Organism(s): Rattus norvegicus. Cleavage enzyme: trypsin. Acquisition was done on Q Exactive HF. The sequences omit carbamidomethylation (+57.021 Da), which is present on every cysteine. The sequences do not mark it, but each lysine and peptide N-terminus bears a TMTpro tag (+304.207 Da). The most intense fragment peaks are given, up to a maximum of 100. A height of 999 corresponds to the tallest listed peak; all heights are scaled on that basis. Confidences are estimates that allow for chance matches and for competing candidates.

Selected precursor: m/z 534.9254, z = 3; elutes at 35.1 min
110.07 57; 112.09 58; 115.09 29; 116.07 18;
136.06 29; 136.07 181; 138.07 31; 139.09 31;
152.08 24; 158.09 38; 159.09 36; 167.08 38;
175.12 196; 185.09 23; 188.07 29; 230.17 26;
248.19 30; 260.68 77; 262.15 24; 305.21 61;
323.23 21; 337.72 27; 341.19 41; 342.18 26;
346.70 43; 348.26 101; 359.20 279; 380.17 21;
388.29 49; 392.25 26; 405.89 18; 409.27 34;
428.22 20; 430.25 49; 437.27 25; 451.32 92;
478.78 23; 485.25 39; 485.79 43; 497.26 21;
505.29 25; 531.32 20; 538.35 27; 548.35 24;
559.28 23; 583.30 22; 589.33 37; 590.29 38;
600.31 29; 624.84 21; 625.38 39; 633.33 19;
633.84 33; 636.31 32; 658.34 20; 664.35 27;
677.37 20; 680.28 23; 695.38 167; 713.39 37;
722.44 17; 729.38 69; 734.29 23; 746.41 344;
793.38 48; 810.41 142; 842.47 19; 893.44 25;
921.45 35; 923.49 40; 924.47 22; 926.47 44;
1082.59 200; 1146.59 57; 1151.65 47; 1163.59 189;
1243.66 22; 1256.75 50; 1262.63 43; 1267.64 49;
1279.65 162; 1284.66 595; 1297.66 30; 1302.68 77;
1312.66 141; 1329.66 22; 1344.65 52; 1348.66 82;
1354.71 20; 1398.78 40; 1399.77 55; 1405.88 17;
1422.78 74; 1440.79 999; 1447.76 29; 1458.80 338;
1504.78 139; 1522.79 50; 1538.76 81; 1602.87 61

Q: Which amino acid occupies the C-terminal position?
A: Arginine, written R.

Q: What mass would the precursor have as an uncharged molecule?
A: Take the m/z, subtract 1.00728, multiply what remains by 3, and you get 1601.754 Da.

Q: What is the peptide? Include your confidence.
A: SRM[+15.9949]DLPGS[+79.9663]PSR [0.99]

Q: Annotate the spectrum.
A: 175.12: y1, 262.15: y2, 359.20: y3, 680.28: y6, 392.25: b1, 548.35: b2, 695.38: b3, 810.41: b4, 923.49: b5, 158.09: y1-NH3, 341.19: y3-H2O, 342.18: y3-NH3, 428.22: y4-H3PO4, 485.25: y5-H3PO4, 531.32: b2-NH3, 677.37: b3-H2O, 746.41: b4-CH4SO, 793.38: b4-NH3, 1146.59: b8-H3PO4, 112.09: imm(R-NH3), 305.21: tag ion

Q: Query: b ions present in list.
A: b1, b2, b3, b4 and b5.

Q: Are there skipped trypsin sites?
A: 1 skipped, after R2.